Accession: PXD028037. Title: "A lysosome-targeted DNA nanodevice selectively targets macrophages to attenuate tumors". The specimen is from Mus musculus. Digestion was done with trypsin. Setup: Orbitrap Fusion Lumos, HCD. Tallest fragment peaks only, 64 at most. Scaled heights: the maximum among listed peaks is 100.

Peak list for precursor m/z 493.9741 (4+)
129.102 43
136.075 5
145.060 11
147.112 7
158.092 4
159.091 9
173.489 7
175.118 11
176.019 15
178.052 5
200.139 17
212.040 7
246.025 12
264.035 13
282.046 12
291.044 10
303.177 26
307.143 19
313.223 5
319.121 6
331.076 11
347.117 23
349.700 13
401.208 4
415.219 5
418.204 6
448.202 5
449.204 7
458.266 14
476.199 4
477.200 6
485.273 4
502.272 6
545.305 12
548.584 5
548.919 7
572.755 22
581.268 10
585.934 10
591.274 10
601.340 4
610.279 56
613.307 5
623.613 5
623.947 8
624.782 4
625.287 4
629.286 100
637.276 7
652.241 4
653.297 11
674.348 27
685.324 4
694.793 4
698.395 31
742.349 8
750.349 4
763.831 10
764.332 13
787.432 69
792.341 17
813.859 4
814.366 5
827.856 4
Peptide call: SGGQVRDEYREDYDAGR
Estimated probability: 99%
Modified residues: none | Calculated mass: 1971.8671 Da | Precursor error: +0.1 ppm | Intensity explained: 38% | Backbone bonds with an ion: 11 of 16 | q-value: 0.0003 | Protein match: Nuclear cap-binding protein subunit 2 (Ncbp2, Q9CQ49) | Residues: 130-146 | Protein's organism: Mus musculus | Precursor neutral mass: 1971.867 Da
Peaks accounted for:
129.102 43 ?
136.075 5 imm Y
145.060 11 b2
147.112 7 ?
158.092 4 y1-NH3
159.091 9 ?
173.489 7 ?
175.118 11 y1
176.019 15 ?
178.052 5 ?
200.139 17 ?
212.040 7 ?
246.025 12 ?
264.035 13 ?
282.046 12 ?
291.044 10 ?
303.177 26 y3
307.143 19 ?
313.223 5 ?
319.121 6 ?
331.076 11 ?
347.117 23 ?
349.700 13 ?
401.208 4 ?
415.219 5 ?
418.204 6 y4
448.202 5 ?
449.204 7 ?
458.266 14 ?
476.199 4 ?
477.200 6 ?
485.273 4 ?
502.272 6 ?
545.305 12 ?
548.584 5 y13 3+
548.919 7 y13 3+ isotope
572.755 22 y9 2+
581.268 10 y5
585.934 10 ?
591.274 10 y14 3+
601.340 4 ?
610.279 56 y15 3+
613.307 5 ?
623.613 5 ?
623.947 8 ?
624.782 4 ?
625.287 4 ?
629.286 100 y16 3+
637.276 7 y10 2+
652.241 4 ?
653.297 11 ?
674.348 27 ?
685.324 4 ?
694.793 4 y11 2+
698.395 31 ?
742.349 8 ?
750.349 4 ?
763.831 10 y12-H2O 2+
764.332 13 y12-NH3 2+
787.432 69 ?
792.341 17 ?
813.859 4 y13-NH3 2+
814.366 5 y13-NH3 2+ isotope
827.856 4 ?